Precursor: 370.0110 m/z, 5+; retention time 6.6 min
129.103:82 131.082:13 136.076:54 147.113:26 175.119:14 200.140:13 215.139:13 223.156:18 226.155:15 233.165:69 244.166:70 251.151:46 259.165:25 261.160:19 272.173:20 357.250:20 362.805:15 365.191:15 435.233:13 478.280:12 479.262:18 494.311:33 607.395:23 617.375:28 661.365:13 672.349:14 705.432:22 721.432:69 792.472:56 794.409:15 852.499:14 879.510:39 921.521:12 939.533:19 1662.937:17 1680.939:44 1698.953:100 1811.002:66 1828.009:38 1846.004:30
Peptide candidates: {"FLEKKYASSANLHLPK": "99%"}
Modified residues: none | Molecular formula: C86H136N22O23 | Monoisotopic mass: 1845.0149 Da | Share of listed intensity explained: 65% | Bonds covered: 10 of 15 | Order not fixed by the main ion series: E3-S8
Peak identities:
129.103 82 y1-H2O
131.082 13 ?
136.076 54 imm(Y)
147.113 26 y1
175.119 14 ?
200.140 13 ?
215.139 13 ?
223.156 18 internal LH-CO
226.155 15 y2-H2O
233.165 69 a2
244.166 70 y2
251.151 46 internal LH
259.165 25 ?
261.160 19 b2
272.173 20 ?
357.250 20 y3
362.805 15 ?
365.191 15 internal NLH
435.233 13 ?
478.280 12 internal NLHL
479.262 18 ?
494.311 33 y4
607.395 23 y5
617.375 28 ?
661.365 13 ?
672.349 14 ?
705.432 22 ?
721.432 69 y6
792.472 56 y7
794.409 15 ?
852.499 14 ?
879.510 39 y8
921.521 12 ?
939.533 19 ?
1662.937 17 ?
1680.939 44 y15-H2O
1698.953 100 y15
1811.002 66 ?
1828.009 38 ?
1846.004 30 ?

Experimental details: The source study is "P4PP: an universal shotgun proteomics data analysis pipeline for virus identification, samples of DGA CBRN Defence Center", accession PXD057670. Conditions of this sample: strain: Vero; material: cell culture supernatant; extract: SP3 bead-based trypsin digest. The enzyme used for digestion was trypsin. Which instrument? Q Exactive.